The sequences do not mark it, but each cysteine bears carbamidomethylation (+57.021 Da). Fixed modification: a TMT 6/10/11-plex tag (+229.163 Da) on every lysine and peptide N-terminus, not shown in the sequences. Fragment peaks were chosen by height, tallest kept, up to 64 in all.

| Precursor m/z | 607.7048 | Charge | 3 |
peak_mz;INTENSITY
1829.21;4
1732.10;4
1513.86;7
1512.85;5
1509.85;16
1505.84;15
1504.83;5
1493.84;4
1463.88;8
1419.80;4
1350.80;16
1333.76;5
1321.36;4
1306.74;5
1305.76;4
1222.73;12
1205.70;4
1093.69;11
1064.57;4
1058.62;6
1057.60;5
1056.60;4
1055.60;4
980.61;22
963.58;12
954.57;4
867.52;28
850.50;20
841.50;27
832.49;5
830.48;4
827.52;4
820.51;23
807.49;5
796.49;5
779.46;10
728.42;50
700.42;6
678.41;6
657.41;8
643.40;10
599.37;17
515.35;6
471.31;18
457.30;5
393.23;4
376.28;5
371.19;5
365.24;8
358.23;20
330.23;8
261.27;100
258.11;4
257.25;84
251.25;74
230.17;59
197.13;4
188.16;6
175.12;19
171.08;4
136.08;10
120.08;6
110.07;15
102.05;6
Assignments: 230.17 tag ion, 728.42 b4, 867.52 y5, 841.50 b5, 980.61 y6, 358.23 b1, 850.50 y5-17, 175.12 y1, 471.31 b2, 599.37 b3, 1350.80 y9, 1222.73 y8, 963.58 y6-17, 1093.69 y7, 779.46 y4-17, 136.08 Y immonium, 330.23 a1, 1463.88 y10, 102.05 E immonium, 678.41 y3-17, 515.35 y2-17, 700.42 a4, 1333.76 y9-17, 796.49 y4, 371.19 int. IQE, 954.57 b6
Proposed peptide: QIQEIIATYKR
P(correct): 0.99
Competing matches: n/a
Modifications: only the fixed ones | Explained intensity: 46% | Protein match: Annexin (MGAL_10B077023, A0A8B6BQQ0) | Species: Mytilus galloprovincialis | Neutral mass: 1820.093 Da | Residues whose order the peaks leave open: T8-K10

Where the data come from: Sample species: Mytilus galloprovincialis. Sample conditions: run type: fraction series; material: gills; mixed conditions: control, solvent control (acetone) and TDCPP 10 µg/L at 7 and 28 days; extract: high pH reversed-phase peptide fraction; fraction: fraction 7. Protease: trypsin. Analysis was carried out on LTQ Orbitrap Elite.